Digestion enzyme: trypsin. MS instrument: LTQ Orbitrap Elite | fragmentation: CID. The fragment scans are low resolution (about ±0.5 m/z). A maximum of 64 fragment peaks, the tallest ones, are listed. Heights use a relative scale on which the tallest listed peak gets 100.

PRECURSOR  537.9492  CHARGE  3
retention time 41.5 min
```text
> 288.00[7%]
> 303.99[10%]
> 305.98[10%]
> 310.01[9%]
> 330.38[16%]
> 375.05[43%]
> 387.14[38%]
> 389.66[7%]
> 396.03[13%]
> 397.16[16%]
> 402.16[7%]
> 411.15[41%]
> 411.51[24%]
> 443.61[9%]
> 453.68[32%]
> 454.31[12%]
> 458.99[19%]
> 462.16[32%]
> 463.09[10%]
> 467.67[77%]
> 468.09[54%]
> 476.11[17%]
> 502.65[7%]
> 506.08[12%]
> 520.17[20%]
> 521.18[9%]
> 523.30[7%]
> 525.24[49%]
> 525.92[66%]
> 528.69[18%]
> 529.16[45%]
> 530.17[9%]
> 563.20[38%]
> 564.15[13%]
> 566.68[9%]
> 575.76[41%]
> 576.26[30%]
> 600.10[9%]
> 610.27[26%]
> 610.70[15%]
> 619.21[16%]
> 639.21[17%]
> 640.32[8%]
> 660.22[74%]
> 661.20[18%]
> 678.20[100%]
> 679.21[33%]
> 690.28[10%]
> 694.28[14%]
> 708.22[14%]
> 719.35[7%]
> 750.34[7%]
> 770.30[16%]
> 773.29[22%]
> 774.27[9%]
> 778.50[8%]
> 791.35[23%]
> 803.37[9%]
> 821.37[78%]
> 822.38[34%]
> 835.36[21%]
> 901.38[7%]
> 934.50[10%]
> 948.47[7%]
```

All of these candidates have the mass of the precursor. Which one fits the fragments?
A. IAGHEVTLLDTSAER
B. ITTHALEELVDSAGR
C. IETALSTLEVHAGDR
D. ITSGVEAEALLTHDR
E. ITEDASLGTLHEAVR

The answer is A.

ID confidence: 99%
Peak identities: 375.05 is y3+, 462.16 is y4+, 563.20 is y5+, 678.20 is y6+, 791.35 is y7+, 396.03 is y7++, 750.34 is y14++, 708.22 is b7+, 821.37 is b8+, 411.15 is b8++, 934.50 is b9+, 467.67 is b9++, 525.24 is b10++, 575.76 is b11++, 619.21 is b12++, 719.35 is b14++, 690.28 is b7-H2O+, 803.37 is b8-H2O+, 402.16 is b8-H2O++, 610.27 is b12-H2O++, 303.99 is y2+ or b6++, 463.09 is y4+ isotope, 564.15 is y5+ isotope, 679.21 is y6+ isotope, 822.38 is b8+ isotope